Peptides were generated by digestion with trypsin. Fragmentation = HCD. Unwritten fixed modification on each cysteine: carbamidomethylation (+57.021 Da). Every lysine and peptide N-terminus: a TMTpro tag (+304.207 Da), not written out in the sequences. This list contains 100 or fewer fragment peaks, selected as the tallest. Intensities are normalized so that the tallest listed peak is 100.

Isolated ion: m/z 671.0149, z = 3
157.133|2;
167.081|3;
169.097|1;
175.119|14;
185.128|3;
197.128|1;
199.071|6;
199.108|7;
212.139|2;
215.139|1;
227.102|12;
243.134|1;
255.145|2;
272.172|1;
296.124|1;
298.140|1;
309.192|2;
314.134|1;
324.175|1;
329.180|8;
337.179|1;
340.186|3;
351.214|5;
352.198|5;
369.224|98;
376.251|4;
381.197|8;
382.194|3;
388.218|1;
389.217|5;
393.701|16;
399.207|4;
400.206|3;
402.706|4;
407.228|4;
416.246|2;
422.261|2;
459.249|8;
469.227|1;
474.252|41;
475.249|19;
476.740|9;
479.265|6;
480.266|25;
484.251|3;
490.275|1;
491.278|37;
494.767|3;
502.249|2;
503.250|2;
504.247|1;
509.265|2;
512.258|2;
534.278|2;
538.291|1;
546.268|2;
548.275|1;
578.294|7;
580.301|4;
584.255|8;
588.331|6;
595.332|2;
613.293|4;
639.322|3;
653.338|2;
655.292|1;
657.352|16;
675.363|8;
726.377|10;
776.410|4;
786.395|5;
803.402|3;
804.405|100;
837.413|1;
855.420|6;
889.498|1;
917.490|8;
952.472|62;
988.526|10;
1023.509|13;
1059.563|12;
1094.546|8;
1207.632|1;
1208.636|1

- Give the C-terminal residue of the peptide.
  Arginine (R)

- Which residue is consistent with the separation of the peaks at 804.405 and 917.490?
  Taking the difference yields 113.085, in agreement with leucine or isoleucine (L/I), residue mass 113.084.

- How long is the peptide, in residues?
  16 residues in total.

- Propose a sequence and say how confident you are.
  ADPSELAAPELEDPPR (99%)

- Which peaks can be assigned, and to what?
  * 804.405 = b5
* 369.224 = y3
* 952.472 = y8
* 491.278 = b2
* 657.352 = b4-18
* 175.119 = y1
* 1023.509 = y9
* 227.102 = int PE
* 1059.563 = b8
* 988.526 = b7
* 726.377 = y6
* 476.740 = y8(2+)
* 584.255 = int PELED
* 675.363 = b4
* 1094.546 = y10
* 917.490 = b6
* 199.108 = int PE-28
* 588.331 = b3
* 855.420 = y7
* 352.198 = y3-17
* 351.214 = y3-18
* 786.395 = b5-18
* 376.251 = b1
* 613.293 = y5
* 776.410 = a5
* 484.251 = y4
* 185.128 = int LA
* 340.186 = int PEL
* 503.250 = y9-18(2+)
* 512.258 = y9(2+)
* 157.133 = int LA-28
* 255.145 = y2-17
* 272.172 = y2
* 469.227 = int PELE
* 243.134 = int EL
* 889.498 = a6
* 298.140 = int APE
* 1208.636 = y11+i
* 1207.632 = y11
* 296.124 = int PSE-18
* 169.097 = int AP
* 837.413 = y7-18
* 215.139 = int EL-28
* 314.134 = int PSE

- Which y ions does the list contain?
  y1, y2, y3, y4, y5, y6, y7, y8, y9, y10 and y11.

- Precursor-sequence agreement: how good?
  Theoretical m/z = 671.0150, thus error = -0.1 ppm.

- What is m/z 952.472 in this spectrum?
  m/z 952.472 represents y8, namely the last 8 residues (PELEDPPR), charge 1+.